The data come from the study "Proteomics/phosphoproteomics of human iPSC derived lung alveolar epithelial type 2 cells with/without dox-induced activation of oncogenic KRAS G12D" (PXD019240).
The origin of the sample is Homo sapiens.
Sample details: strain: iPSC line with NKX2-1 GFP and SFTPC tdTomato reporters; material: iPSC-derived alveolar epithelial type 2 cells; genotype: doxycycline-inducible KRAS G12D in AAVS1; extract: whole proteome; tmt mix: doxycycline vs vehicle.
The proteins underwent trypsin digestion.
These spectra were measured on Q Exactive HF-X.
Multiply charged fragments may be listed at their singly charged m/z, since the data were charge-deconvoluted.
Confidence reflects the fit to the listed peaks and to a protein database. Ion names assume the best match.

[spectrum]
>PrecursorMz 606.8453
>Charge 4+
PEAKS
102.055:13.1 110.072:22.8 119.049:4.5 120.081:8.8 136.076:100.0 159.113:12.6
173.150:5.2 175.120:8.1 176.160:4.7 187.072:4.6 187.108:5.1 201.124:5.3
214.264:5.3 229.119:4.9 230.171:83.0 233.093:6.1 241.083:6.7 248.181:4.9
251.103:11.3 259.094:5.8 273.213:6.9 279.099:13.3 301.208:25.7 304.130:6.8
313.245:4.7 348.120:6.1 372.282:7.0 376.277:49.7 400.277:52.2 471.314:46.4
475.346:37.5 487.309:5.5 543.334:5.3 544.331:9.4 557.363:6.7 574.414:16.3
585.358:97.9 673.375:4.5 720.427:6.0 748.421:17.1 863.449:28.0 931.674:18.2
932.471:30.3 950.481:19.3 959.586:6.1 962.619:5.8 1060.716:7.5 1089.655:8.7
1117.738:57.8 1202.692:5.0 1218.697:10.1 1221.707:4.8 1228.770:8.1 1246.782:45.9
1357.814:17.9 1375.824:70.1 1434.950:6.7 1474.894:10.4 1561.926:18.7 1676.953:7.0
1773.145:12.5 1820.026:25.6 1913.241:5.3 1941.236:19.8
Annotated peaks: y1 +K[TMT6plex] (376.277), y2 +V (475.346), y3 +V (574.414), y4 +K[TMT6plex] (931.674), y5 +E (1060.716), y6 +G (1117.738), y7 +E (1246.782), y8 +E (1375.824), y9 +V (1474.894), y10 +S (1561.926), y11 +D (1676.953), b1 +[TMT6plex]-A (301.208), b2 +V (400.277), b3 +A (471.314), b4 +N (585.358), b5 +Y (748.421), b6 +D (863.449), b7 +S (950.481), y7-H2O (1228.770), y8-H2O (1357.814), b7-H2O (932.471), a1 (273.213), a2 (372.282), a4 (557.363), a5 (720.427), internal SV-CO (159.113), internal EG (187.072), internal SV (187.108), internal VE-CO (201.124), internal VE (229.119), internal EE-H2O (241.083), internal YD-CO (251.103), internal EE (259.094), internal YD (279.099), internal EK[TMT6plex] (487.309), internal GEK[TMT6plex] (544.331), internal EGEK[TMT6plex] (673.375), Imm-E (102.055), Imm-Y (136.076), whole tag (230.171)
Interpretation: [TMT6plex]-AVANYDSVEEGEK[TMT6plex]VVK[TMT6plex] (prob. 0.99)
Chemical formula: C99[13C]12H181N22[15N]3O34
Monoisotopic mass: 2423.3516 Da
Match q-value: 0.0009
From protein: Peroxisomal multifunctional enzyme type 2 (HSD17B4, P51659)
Precursor neutral mass: 2423.352 Da